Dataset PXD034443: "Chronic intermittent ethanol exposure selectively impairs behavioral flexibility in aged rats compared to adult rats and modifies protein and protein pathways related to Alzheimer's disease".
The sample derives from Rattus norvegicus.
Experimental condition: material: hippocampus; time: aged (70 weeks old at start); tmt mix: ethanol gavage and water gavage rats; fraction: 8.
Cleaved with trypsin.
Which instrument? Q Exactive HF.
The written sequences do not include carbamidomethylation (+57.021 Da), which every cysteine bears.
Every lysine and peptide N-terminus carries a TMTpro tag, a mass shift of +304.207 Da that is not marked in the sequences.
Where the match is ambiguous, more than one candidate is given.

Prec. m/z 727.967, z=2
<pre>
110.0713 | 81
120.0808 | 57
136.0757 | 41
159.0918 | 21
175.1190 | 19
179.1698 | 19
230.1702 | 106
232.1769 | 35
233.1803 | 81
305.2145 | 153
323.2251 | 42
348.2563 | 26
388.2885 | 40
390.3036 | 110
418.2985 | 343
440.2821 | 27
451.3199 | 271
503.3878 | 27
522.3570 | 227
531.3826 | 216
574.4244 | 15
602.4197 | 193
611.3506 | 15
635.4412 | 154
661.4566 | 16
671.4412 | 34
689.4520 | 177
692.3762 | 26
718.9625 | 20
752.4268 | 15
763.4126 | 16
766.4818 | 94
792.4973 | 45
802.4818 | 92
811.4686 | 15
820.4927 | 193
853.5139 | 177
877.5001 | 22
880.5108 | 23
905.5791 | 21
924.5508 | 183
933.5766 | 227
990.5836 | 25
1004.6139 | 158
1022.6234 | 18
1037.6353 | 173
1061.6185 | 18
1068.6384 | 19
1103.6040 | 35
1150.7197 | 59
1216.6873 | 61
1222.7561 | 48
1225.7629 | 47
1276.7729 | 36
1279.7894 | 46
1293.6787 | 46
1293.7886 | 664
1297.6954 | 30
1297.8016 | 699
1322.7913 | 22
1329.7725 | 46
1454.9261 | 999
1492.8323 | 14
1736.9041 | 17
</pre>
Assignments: 451.3199 -> y1 +K | 522.3570 -> y2 +A | 635.4412 -> y3 +L | 766.4818 -> y4 +M | 853.5139 -> y5 +S | 924.5508 -> y6 +A | 1037.6353 -> y7 +L | 418.2985 -> b1 +L | 531.3826 -> b2 +L | 602.4197 -> b3 +A | 689.4520 -> b4 +S | 820.4927 -> b5 +M | 933.5766 -> b6 +L | 1004.6139 -> b7 +A | 671.4412 -> b4-H2O | 802.4818 -> b5-H2O | 390.3036 -> a1 | 503.3878 -> a2 | 574.4244 -> a3 | 661.4566 -> a4 | 792.4973 -> a5 | 905.5791 -> a6 | 718.9625 -> p-H2O²⁺ | 1454.9261 -> p | 305.2145 -> cleaved tag
Top hit: LLASMLAK, probability 99%
Calculated monoisotopic mass: 1453.9188 Da
Cleavages seen: 7 of 7
Protein's organism: Rattus norvegicus
Observed mass: 1453.919 Da
Order not fixed by the main ion series: none